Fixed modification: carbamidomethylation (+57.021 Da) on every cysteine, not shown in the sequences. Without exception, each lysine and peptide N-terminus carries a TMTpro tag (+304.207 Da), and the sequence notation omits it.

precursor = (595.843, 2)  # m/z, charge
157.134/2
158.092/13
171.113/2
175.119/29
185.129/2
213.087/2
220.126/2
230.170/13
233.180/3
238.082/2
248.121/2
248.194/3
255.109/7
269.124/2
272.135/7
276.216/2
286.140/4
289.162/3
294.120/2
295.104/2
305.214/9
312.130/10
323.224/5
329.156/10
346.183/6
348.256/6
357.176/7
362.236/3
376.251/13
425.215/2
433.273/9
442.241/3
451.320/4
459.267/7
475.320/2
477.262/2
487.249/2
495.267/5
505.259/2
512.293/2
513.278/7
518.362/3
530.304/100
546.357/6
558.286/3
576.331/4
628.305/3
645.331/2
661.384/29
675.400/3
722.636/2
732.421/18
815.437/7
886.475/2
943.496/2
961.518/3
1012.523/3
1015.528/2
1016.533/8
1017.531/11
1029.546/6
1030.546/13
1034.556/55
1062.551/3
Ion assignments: y5 = 530.30, y1 = 175.12, b4 = 661.38, b5 = 732.42, b1 = 376.25, y1-NH3 = 158.09, y3-NH3 = 329.16, cleaved tag = 305.21, b2 = 433.27, y2-NH3 = 272.14, int GLDA = 357.18, y4 = 459.27, y5-NH3 = 513.28, y8 = 815.44, y3 = 346.18, a1 = 348.26, b3 = 546.36, int GLD = 286.14, y6-NH3 = 628.31, y4-NH3 = 442.24, y2 = 289.16, a3 = 518.36, int GL = 171.11, y6 = 645.33, int AI-CO = 157.13, int AI = 185.13
Shortlist:
- AGLDAIGNR (99%)
Modified residues: only the fixed ones; Theoretical neutral mass: 1189.6740 Da; Matched intensity: 60%; Bond coverage: 8 of 8; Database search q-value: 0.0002; Protein's organism: Rattus norvegicus; Neutral mass: 1189.671 Da

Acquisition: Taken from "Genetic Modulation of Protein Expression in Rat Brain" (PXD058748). This sample is of Rattus norvegicus origin. Sample details: material: whole brain. The protein sample was treated with trypsin for digestion. The instrument in this experiment was Orbitrap Fusion; ions were fragmented by HCD.